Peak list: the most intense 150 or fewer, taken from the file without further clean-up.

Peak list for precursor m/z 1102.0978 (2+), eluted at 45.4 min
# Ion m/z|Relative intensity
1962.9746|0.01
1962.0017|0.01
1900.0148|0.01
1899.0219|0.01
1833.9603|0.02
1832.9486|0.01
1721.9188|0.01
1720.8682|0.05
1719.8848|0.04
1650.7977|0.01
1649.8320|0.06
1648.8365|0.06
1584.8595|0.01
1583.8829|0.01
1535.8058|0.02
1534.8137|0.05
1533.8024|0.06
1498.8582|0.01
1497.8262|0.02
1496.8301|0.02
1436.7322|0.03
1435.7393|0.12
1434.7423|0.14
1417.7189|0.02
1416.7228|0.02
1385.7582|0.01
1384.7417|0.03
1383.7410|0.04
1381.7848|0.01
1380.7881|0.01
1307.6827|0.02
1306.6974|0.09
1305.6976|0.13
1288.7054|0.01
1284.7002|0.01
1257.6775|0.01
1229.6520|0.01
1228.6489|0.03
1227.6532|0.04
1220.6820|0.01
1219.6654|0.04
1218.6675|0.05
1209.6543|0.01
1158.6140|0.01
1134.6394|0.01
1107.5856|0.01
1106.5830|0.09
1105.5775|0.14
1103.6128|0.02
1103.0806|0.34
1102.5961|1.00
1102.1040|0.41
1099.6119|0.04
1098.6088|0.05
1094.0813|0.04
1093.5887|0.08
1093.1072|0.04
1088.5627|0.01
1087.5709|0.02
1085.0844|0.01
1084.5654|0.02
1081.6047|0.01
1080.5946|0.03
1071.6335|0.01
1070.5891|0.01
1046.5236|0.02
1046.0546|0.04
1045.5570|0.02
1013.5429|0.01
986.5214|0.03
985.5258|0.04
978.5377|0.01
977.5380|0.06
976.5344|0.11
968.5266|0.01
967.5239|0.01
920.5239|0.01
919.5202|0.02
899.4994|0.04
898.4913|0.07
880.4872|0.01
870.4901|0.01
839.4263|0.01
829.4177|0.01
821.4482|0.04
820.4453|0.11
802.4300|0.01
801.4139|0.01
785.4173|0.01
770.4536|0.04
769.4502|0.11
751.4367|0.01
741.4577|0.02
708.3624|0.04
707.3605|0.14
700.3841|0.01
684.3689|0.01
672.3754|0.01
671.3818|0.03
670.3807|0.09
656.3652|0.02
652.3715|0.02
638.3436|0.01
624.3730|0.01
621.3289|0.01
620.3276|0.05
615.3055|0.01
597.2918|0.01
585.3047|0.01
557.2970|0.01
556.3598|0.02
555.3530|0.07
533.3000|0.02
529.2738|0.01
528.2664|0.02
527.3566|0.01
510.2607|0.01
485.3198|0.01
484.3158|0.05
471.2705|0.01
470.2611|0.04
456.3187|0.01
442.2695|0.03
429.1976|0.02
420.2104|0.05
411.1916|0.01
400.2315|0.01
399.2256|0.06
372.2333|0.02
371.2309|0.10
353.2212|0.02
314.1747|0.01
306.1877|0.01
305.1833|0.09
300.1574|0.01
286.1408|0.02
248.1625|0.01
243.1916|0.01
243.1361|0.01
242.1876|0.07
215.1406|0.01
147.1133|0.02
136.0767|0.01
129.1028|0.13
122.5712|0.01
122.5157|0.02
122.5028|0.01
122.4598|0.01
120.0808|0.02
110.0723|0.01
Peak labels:
| m/z | ion |
|---|---|
| 147.1133 | y1 +K |
| 248.1625 | y2 +T |
| 305.1833 | y3 +G |
| 420.2104 | y4 +D |
| 533.3000 | y5 +L |
| 620.3276 | y6 +S |
| 707.3605 | y7 +S |
| 820.4453 | y8 +I |
| 919.5202 | y9 +V |
| 976.5344 | y10 +G |
| 1105.5775 | y11 +E |
| 1218.6675 | y12 +I |
| 1305.6976 | y13 +S |
| 1434.7423 | y14 +E |
| 1533.8024 | y15 +V |
| 1648.8365 | y16 +D |
| 1719.8848 | y17 +A |
| 1832.9486 | y18 +L |
| 1962.0017 | y19 +E |
| 1045.5570 | y20²⁺ +K |
| 242.1876 | b2 +LK |
| 371.2309 | b3 +E |
| 484.3158 | b4 +L |
| 555.3530 | b5 +A |
| 670.3807 | b6 +D |
| 769.4502 | b7 +V |
| 898.4913 | b8 +E |
| 985.5258 | b9 +S |
| 1098.6088 | b10 +I |
| 1227.6532 | b11 +E |
| 1383.7410 | b13 +GV |
| 1496.8301 | b14 +I |
| 1899.0219 | b18 |
| 129.1028 | y1-H2O |
| 802.4300 | y8-H2O |
| 1087.5709 | y11-H2O |
| 1416.7228 | y14-H2O |
| 353.2212 | b3-H2O |
| 652.3715 | b6-H2O |
| 751.4367 | b7-H2O |
| 880.4872 | b8-H2O |
| 1080.5946 | b10-H2O |
| 456.3187 | a4 |
| 527.3566 | a5 |
| 741.4577 | a7 |
| 1093.5887 | p-NH3²⁺ |
| 215.1406 | internal EL-CO |
| 243.1361 | internal EL |
| 286.1408 | internal ADV |
| 300.1574 | internal LAD |
| 314.1747 | internal ELA |
| 399.2256 | internal LADV |
| 429.1976 | internal ELAD |
| 442.2695 | internal KELA |
| 243.1916 | b2 isotope |
| 306.1877 | y3 isotope |
| 372.2333 | b3 isotope |
| 400.2315 | internal LADV isotope |
| 485.3198 | b4 isotope |
| 556.3598 | b5 isotope |
| 621.3289 | y6 isotope |
| 671.3818 | b6 isotope |
| 708.3624 | y7 isotope |
| 770.4536 | b7 isotope |
| 821.4482 | y8 isotope |
| 899.4994 | b8 isotope |
| 920.5239 | y9 isotope |
| 977.5380 | y10 isotope |
| 978.5377 | y10 2nd isotope |
| 986.5214 | b9 isotope |
| 1046.0546 | y20²⁺ isotope |
| 1081.6047 | b10-H2O isotope |
| 1094.0813 | p-NH3²⁺ isotope |
| 1099.6119 | b10 isotope |
| 1106.5830 | y11 isotope |
| 1107.5856 | y11 2nd isotope |
| 1219.6654 | y12 isotope |
| 1228.6489 | b11 isotope |
| 1229.6520 | b11 2nd isotope |
| 1306.6974 | y13 isotope |
| 1384.7417 | b13 isotope |
| 1417.7189 | y14-H2O isotope |
| 1435.7393 | y14 isotope |
| 1436.7322 | y14 2nd isotope |
| 1497.8262 | b14 isotope |
| 1534.8137 | y15 isotope |
| 1535.8058 | y15 2nd isotope |
| 1649.8320 | y16 isotope |
| 1833.9603 | y18 isotope |
| 1900.0148 | b18 isotope |
Best hit: LKELADVESIEGVISSLDGTK (99%)
Chemical formula: C95H163N23O36 | Error: +8.1 ppm | Share of listed intensity explained: 60% | Source protein: A-type ATP synthase subunit C (atpC, Q6LYE9) | Organism: Methanococcus maripaludis

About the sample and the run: The study covers Nitratidesulfovibrio vulgaris str. Hildenborough and Methanococcus maripaludis S2. The sample: material: whole cells; medium: CCMA medium, anaerobic, 37 °C; time: stationary phase. The digest was prepared with trypsin. The fragmentation method was HCD, and the measurements were made on Orbitrap Exploris 480.